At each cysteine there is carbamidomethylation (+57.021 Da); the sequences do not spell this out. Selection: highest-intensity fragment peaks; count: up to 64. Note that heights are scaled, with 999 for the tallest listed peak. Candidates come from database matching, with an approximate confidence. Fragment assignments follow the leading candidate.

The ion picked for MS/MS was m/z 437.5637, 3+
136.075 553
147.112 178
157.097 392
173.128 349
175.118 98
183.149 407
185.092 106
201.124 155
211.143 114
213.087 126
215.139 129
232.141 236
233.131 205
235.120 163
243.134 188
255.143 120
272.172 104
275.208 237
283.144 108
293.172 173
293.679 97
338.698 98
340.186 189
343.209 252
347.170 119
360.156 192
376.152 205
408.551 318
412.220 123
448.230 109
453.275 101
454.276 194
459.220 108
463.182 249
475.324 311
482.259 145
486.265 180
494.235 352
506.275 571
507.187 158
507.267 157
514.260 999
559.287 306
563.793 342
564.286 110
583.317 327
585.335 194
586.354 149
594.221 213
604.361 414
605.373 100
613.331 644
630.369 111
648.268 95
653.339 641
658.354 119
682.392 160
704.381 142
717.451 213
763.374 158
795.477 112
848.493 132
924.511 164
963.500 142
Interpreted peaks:
147.112  y(1) +K
275.208  y(2) +K
475.324  y(4) +SI
604.361  y(5) +E
717.451  y(6) +L
848.493  y(7) +M
482.259  y(8)++ +D
563.793  y(9)++ +Y
408.551  y(10)+++ +P
185.092  b(2) +SP
463.182  b(4) +YD
594.221  b(5) +M
586.354  y(5)-H2O
293.679  y(5)-H2O++
157.097  a(2)
360.156  internal DML
376.152  internal PYD
507.187  internal PYDM
136.075  imm Y
Top candidate: SPYDMLESIKK (very likely, 90%)
Modifications: none | Elemental formula: C58H95N13O19S | Calculated monoisotopic mass: 1309.6588 Da | Share of listed intensity explained: 32% | Bond coverage: 9 of 10 | Protein: Annexin (Anxa2, A0A8C2QG32) | Residues: 236-246 | Taxon: Cricetulus griseus | Observed mass: 1309.669 Da | Stretches of unproven order: S8-I9

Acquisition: Source species: Cricetulus griseus. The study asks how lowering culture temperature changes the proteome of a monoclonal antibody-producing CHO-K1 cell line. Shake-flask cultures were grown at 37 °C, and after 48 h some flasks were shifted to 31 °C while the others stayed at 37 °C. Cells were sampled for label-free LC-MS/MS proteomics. The sample: strain: CHO-K1 (monoclonal antibody producing); material: cells; medium: SFM-II; treatment: 37 °C (no shift). Protein cleavage by trypsin. Instrument: Orbitrap Eclipse, HCD.